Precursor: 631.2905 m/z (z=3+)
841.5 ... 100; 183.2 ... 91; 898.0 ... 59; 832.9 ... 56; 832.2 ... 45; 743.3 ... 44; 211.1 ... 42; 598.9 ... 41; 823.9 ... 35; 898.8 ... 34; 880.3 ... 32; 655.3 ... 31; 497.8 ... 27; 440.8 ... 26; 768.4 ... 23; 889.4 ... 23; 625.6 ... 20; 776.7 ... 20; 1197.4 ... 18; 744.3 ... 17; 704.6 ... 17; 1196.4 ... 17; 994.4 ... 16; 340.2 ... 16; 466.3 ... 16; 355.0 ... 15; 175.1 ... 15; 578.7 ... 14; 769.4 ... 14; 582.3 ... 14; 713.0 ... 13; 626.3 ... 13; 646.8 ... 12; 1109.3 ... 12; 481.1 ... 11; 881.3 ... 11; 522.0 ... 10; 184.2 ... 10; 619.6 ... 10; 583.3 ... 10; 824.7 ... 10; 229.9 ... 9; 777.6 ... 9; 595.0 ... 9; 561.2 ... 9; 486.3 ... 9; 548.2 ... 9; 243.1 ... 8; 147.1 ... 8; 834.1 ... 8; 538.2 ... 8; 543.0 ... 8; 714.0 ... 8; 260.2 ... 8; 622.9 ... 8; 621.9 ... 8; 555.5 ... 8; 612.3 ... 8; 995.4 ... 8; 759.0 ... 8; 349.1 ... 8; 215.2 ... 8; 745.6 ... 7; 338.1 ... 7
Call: PLEQDLSDNHNYQYR - 0.99
Modified residues: none | Chemical formula: C81H118N24O29 | Theoretical neutral mass: 1890.8497 Da | Bond coverage: 13 of 14 | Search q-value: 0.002 | Protein match: Tetratricopeptide repeat protein (HMPREF0389_01253, D6GT16) | Residues: 95-109 | Species: Filifactor alocis | Residues the ladder does not order: N11-Y12
Assigned peaks:
y13²⁺: 841.5
a2: 183.2
y14²⁺: 898.0
y5: 743.3
b2: 211.1
y9²⁺: 598.9
y6: 880.3
y10²⁺: 655.3
y7²⁺ or b9-H2O²⁺: 497.8
y6²⁺ or b8-H2O²⁺: 440.8
precursor-H2O³⁺: 625.6
y12²⁺: 776.7
y5 13C: 744.3
y9: 1196.4
y7: 994.4
b3: 340.2
y3: 466.3
y1: 175.1
y11²⁺: 713.0
y8: 1109.3
y6 13C: 881.3
y13³⁺: 561.2
y4-NH3: 612.3
y2: 338.1

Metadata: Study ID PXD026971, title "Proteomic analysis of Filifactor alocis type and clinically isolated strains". The sample originates from Filifactor alocis. Conditions of this sample: material: cells; medium: fastidious anaerobe agar; time: 3 days; extract: tryptic digest (PreOmics iST). The proteins underwent trypsin digestion. Acquired on Orbitrap Fusion with HCD. Low-resolution MS/MS; allow 0.5 m/z on fragment masses.